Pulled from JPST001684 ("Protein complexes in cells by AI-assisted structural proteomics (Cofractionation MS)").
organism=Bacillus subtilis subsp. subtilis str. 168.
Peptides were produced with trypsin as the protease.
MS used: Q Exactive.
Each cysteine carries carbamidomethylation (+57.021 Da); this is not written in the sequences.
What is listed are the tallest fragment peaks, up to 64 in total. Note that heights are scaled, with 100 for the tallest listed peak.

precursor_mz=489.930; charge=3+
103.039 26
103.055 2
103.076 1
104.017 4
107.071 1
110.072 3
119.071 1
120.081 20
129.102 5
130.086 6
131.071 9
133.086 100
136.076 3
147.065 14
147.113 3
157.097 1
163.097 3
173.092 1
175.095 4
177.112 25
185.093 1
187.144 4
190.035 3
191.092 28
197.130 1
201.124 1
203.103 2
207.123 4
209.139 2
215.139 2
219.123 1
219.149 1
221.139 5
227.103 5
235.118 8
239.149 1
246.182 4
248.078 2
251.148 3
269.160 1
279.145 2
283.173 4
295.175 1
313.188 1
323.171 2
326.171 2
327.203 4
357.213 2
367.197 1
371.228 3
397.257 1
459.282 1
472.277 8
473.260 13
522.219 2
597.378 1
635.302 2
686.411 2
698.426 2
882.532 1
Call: KYN(deam)DIFTIPEVK, more likely than not, 80%; else something else, less likely, 20%
Measured neutral mass: 1466.768 Da
Peak labels: immonium F 120.08 | y1-H2O 129.10 | y1-NH3 130.09 | immonium Y 136.08 | y1 147.11 | y2 246.18 | y3-H2O 357.21 | y4 472.28 | b4 522.22 | b5 635.30 | y6 686.41